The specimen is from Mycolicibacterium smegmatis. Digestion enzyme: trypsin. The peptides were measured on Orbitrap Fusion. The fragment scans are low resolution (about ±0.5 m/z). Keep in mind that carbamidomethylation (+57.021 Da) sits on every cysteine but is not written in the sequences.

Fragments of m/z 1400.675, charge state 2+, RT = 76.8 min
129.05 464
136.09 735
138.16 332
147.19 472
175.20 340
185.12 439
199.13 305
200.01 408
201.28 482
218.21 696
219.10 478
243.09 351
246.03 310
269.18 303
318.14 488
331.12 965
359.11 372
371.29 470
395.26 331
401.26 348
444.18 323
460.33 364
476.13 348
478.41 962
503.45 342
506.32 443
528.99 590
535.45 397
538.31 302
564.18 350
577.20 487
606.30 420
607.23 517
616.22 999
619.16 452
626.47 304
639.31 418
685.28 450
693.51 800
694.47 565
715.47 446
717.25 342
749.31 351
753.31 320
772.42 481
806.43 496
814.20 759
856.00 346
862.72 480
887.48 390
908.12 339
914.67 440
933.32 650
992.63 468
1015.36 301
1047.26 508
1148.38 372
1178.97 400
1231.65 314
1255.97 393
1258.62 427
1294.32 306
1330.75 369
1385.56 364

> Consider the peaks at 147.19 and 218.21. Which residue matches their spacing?
The interval measures 71.02 and matches alanine (A), residue mass 71.04.

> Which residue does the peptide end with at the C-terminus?
Lysine, i.e. K.

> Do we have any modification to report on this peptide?
None to report.

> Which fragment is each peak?
147.19,y1 +K
218.21,y2 +A
478.41,y4 +FL
693.51,y7 +SGA
806.43,y8 +I
992.63,y10 +GE
862.72,y17(2+)
1148.38,y22(2+)
506.32,b5
749.31,b7 +QD
460.33,y4-18
136.09,immonium Y

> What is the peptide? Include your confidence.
{"LTYGAQDLSQHDSGAYTGEISGAFLAK": "99%"}

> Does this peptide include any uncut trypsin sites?
Zero.